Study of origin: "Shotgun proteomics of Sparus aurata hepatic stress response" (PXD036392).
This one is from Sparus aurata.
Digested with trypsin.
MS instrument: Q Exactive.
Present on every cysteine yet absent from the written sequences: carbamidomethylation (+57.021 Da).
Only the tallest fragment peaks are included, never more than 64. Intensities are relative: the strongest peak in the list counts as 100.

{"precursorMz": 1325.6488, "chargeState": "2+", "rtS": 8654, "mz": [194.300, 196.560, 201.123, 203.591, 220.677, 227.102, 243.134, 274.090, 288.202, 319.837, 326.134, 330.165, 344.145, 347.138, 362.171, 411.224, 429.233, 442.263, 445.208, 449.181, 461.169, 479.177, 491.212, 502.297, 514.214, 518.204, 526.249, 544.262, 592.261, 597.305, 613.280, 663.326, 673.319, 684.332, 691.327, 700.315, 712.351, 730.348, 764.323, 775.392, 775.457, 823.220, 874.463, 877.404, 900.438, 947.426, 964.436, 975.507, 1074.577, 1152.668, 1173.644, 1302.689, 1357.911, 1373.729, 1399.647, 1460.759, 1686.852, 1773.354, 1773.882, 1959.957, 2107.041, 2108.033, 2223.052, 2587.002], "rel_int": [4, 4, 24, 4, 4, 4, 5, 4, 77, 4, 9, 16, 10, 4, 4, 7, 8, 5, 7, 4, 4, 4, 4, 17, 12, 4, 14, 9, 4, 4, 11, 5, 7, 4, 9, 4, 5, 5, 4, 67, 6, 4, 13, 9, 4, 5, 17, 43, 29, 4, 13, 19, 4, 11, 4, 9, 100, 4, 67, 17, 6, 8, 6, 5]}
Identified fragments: y16 at 1686.852, y2 at 288.202, y7 at 775.392, y17 at 1773.882, y9 at 975.507, y10 at 1074.577, b2 at 201.123, y12 at 1302.689, b8 at 964.436, y4 at 502.297, y18 at 1959.957, b3 at 330.165, b5-H2O at 526.249, y8 at 874.463, y11 at 1173.644, int PESAE at 514.214, y13 at 1373.729, int PESAEV at 613.280, int EVD at 344.145, b6 at 691.327, int EVD-H2O at 326.134, b7 at 877.404, y14 at 1460.759, b5 at 544.262, y19 13C at 2108.033, b4 at 429.233, b6-H2O at 673.319, b4-H2O at 411.224, y19 at 2107.041, int IE at 243.134, int VDF at 362.171, int PE at 227.102, int EVDF at 491.212, int DFW at 449.181
Possible peptides:
#1 SIEVDFWSPESAEVVTVGTDVDIR, 0.99
Modified residues: none; Molecular formula: C117H180N28O42; Calculated mass: 2649.2810 Da; Explained intensity: 84%; Backbone bonds with an ion: 17 of 23; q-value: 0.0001; Observed mass: 2649.283 Da